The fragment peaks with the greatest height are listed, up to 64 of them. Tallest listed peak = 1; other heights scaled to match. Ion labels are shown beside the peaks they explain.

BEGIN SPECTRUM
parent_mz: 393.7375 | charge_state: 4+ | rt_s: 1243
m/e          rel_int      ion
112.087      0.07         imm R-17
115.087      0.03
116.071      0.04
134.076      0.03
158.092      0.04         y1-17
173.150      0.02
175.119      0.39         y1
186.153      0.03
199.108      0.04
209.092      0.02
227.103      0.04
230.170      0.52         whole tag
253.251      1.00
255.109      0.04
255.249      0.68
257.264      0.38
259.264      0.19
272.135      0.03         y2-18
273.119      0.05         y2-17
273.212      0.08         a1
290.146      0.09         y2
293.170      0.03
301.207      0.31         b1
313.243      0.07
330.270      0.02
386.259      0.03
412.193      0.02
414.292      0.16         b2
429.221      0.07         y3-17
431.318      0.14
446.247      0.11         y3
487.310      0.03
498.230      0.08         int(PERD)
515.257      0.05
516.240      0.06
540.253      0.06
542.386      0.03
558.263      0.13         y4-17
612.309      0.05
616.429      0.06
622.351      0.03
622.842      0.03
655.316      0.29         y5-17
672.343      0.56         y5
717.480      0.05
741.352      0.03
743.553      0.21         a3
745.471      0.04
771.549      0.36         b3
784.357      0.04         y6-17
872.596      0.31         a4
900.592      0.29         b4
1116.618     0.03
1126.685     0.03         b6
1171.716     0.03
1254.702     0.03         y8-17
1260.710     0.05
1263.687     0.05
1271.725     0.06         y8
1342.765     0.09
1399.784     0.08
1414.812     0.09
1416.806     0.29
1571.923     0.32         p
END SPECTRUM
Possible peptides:
1. [TMT6plex]-ALK[TMT6plex]EPERDR	firm
Modifications: a TMT 6/10/11-plex tag on the N-terminus and a TMT 6/10/11-plex tag on K3 | Measured neutral mass: 1570.921 Da

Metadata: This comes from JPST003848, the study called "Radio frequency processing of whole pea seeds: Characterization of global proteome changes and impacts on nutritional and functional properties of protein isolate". The sample is from Lathyrus oleraceus subsp. oleraceus. Sample conditions: material: seed protein isolate. Proteolysis: trypsin. MS used: Q Exactive.